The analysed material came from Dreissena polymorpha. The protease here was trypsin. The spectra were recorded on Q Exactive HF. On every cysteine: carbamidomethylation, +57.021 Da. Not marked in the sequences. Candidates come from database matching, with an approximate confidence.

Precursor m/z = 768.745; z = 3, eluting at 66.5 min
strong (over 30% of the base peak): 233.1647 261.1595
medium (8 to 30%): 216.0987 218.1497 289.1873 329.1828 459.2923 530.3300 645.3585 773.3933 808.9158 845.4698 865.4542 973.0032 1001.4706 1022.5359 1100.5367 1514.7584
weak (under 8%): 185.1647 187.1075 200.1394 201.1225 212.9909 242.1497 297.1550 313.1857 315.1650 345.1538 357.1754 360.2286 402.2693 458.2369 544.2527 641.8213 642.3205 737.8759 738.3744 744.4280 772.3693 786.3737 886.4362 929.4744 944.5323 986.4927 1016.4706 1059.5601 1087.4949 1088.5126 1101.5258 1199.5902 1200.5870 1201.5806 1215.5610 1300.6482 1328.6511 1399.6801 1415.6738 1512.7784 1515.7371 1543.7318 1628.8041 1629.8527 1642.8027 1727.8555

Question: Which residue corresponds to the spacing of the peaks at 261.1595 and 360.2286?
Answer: The match is valine (V): gap 99.0691, residue mass 99.0684.

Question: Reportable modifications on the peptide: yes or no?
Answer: The answer is no.

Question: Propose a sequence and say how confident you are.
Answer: FLVSQLAAGRSDDVTVDAGLAAK
Confidence in the match: 99%
Close rivals: none in contention

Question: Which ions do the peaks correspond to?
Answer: 187.11 = VS internal; 200.14 = y2-H2O; 201.12 = y2-NH3; 216.10 = SQ internal; 218.15 = y2; 233.16 = a2; 242.15 = QL internal; 261.16 = b2; 289.19 = y3; 297.16 = VSQ-H2O internal; 313.19 = QLA internal; 315.17 = VSQ internal; 329.18 = SQL internal; 357.18 = DAGL internal; 360.23 = b3; 402.27 = y4; 459.29 = y5; 530.33 = y6; 645.36 = y7; 737.88 = y15++; 738.37 = y15++ iso1; 744.43 = y8; 773.39 = y16++; 808.92 = y17++; 845.47 = y9; 865.45 = y18++; 929.47 = y19++; 944.53 = y10; 973.00 = y20++; 1022.54 = y21++; 1059.56 = y11

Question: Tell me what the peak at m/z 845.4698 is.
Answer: m/z 845.4698 is assigned as y9, that is, the last 9 residues (TVDAGLAAK), charge 1+.

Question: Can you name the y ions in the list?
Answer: y2, y3, y4, y5, y6, y7, y8, y9, y10, y11, y15, y16, y17, y18, y19, y20 and y21.

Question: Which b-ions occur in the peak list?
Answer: b2 and b3.